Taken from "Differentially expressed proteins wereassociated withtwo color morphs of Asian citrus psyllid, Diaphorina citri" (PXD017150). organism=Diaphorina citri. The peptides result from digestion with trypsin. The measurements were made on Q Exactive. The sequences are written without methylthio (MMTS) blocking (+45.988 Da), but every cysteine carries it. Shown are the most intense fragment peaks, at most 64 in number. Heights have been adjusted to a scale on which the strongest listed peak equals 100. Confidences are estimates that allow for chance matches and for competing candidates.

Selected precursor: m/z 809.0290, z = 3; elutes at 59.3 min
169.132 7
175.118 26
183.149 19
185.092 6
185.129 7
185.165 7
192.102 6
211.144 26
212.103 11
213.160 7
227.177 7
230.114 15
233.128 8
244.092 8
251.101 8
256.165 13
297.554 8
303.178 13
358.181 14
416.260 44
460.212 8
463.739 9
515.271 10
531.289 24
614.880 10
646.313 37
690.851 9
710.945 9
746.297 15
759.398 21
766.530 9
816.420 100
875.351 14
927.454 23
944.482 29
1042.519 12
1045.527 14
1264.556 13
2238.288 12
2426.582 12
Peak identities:
y1 +R: 175.118
y3 +GA: 303.178
y4 +L: 416.260
y5 +D: 531.289
y6 +D: 646.313
y7 +L: 759.398
y8 +G: 816.420
y9 +Q: 944.482
y10 +T: 1045.527
b3 +GVV: 256.165
y9-NH3: 927.454
y9-H2O^2+: 463.739
int(PL-CO): 183.149
int(PL): 211.144
int(TQ-H2O): 212.103
int(TQ): 230.114
int(PLM[Oxidation]): 358.181
Candidate sequences:
1. GVVPLM[Oxidation]GSEDECTTQGLDDLGAR | high, 90%
PTMs: oxidation on M6
Theoretical neutral mass: 2424.0607 Da
Mass error: +1.8 ppm
Matched intensity: 67%
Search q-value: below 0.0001
Source protein: Fructose-bisphosphate aldolase (LOC103518844, A0A1S3DJC1)
Position in protein: 83-105
Protein's organism: Diaphorina citri